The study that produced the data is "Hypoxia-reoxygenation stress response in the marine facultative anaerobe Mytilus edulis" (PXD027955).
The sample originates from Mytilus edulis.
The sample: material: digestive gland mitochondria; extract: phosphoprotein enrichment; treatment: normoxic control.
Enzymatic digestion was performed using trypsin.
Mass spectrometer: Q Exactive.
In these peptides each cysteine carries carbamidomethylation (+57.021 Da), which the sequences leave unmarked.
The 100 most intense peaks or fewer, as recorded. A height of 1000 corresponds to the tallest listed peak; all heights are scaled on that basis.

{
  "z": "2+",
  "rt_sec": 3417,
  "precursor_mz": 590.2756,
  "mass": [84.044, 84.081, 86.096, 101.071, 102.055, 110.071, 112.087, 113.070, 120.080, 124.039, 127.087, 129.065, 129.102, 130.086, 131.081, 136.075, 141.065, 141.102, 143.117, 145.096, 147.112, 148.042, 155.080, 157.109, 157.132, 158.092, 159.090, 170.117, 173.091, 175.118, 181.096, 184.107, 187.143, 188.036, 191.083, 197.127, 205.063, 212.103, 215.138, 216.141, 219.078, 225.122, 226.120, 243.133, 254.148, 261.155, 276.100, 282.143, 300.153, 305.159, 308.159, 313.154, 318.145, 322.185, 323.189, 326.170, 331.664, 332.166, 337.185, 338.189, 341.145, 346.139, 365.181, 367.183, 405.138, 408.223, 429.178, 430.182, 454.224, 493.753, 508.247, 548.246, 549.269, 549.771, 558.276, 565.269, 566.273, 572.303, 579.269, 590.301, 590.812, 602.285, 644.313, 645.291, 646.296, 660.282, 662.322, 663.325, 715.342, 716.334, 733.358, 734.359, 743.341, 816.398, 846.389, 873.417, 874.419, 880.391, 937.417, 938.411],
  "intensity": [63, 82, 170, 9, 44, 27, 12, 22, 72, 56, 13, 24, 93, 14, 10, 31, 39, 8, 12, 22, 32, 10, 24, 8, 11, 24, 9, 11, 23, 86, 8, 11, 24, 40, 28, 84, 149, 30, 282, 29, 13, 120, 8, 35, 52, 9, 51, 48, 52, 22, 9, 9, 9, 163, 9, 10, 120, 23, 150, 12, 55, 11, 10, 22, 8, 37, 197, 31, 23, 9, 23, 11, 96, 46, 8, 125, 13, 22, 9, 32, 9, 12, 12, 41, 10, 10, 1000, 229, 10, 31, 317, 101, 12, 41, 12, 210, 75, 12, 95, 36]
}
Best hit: ELGM(ox)APGGEFR
Reliability: very high, 99%
PTMs: oxidation on M4
Molecular formula: C50H78N14O17S
Calculated mass: 1178.5390 Da
Mass error: -2.0 ppm
Intensity explained: 77%
Backbone bonds with an ion: 8 of 10
Protein: TraB domain-containing protein (MEDL_27325, A0A8S3RWN0)
Location: 165-175
Neutral mass: 1178.537 Da
Residues the ladder does not order: E1-L2, G8-E9
Peak labels: immonium E-H2O (84.044); immonium L/I (86.096); a1 (102.055); immonium R-NH3 (112.087); immonium F (120.080); int(PG-CO) (127.087); int(PG) (155.080); y1-H2O (157.109); y1-NH3 (158.092); y1 (175.118); int(M(ox)A-CO) (191.083); int(GM(ox)) (205.063); int(PGG) (212.103); a2 (215.138); a2 13C (216.141); int(M(ox)A) (219.078); b2-H2O (225.122); b2 (243.133); int(GM(ox)A) (276.100); b3-H2O (282.143); b3 (300.153); y2-NH3 (305.159); int(LGM(ox)) (318.145); y2 (322.185); y2 13C (323.189); y6 2+ (331.664); y6 2+ 13C (332.166); int(PGGE) (341.145); y7 2+ (367.183); b4-H2O (429.178); b4-H2O 13C (430.182); b5-CH4SO (454.224); y4 (508.247); y5-NH3 (548.246); p-CH4SO 2+ (558.276); y5 (565.269); y5 13C (566.273); y6-H2O (644.313); y6-NH3 (645.291); y6-NH3 13C (646.296); y6 (662.322); y6 13C (663.325); y7-H2O (715.342); y7-NH3 (716.334); y7 (733.358); y7 13C (734.359); y8-CH4SO (816.398); y9-CH4SO (873.417); y9-CH4SO 13C (874.419); y8 (880.391); y9 (937.417)